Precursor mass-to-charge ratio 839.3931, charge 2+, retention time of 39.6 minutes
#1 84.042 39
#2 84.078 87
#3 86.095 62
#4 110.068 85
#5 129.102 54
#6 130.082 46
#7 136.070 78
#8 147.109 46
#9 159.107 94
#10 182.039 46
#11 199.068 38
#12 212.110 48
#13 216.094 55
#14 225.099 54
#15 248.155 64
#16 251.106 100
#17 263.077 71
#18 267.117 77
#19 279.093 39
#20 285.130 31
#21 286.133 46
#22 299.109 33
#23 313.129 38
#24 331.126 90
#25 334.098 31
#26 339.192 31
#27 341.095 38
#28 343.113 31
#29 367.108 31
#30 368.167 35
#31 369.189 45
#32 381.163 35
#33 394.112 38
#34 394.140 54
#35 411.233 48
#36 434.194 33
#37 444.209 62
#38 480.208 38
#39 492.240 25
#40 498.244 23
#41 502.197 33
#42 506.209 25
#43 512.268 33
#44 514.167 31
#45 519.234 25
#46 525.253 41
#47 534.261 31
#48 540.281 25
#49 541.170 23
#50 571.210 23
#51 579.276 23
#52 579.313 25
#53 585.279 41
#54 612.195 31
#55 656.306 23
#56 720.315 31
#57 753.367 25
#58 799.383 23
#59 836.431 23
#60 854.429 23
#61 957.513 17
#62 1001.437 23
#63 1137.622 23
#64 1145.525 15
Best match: DYDM(+15.99)AVITNDIYTK [0.90]
Mods: oxidation on M4
Monoisotopic mass: 1676.7604 Da
Precursor error: +6.7 ppm
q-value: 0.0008
Source protein: Urease accessory protein UreG (ureG, Q09066)
Labelled peaks:
#1 84.042 39 none
#2 84.078 87 none
#3 86.095 62 imm L/I
#4 110.068 85 none
#5 129.102 54 y1-H2O
#6 130.082 46 none
#7 136.070 78 none
#8 147.109 46 none
#9 159.107 94 none
#10 182.039 46 none
#11 199.068 38 none
#12 212.110 48 none
#13 216.094 55 none
#14 225.099 54 none
#15 248.155 64 none
#16 251.106 100 a2
#17 263.077 71 none
#18 267.117 77 none
#19 279.093 39 b2
#20 285.130 31 none
#21 286.133 46 none
#22 299.109 33 none
#23 313.129 38 none
#24 331.126 90 none
#25 334.098 31 none
#26 339.192 31 none
#27 341.095 38 none
#28 343.113 31 none
#29 367.108 31 none
#30 368.167 35 none
#31 369.189 45 none
#32 381.163 35 none
#33 394.112 38 none
#34 394.140 54 none
#35 411.233 48 none
#36 434.194 33 none
#37 444.209 62 none
#38 480.208 38 none
#39 492.240 25 none
#40 498.244 23 none
#41 502.197 33 none
#42 506.209 25 none
#43 512.268 33 none
#44 514.167 31 none
#45 519.234 25 none
#46 525.253 41 none
#47 534.261 31 none
#48 540.281 25 none
#49 541.170 23 b4
#50 571.210 23 none
#51 579.276 23 none
#52 579.313 25 none
#53 585.279 41 none
#54 612.195 31 b5
#55 656.306 23 none
#56 720.315 31 none
#57 753.367 25 y6
#58 799.383 23 none
#59 836.431 23 y7-H2O
#60 854.429 23 y7
#61 957.513 17 none
#62 1001.437 23 none
#63 1137.622 23 y10
#64 1145.525 15 none

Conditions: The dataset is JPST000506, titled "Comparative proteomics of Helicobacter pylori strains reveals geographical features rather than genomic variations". Sample details: organism: Helicobacter pylori. Digestion: trypsin.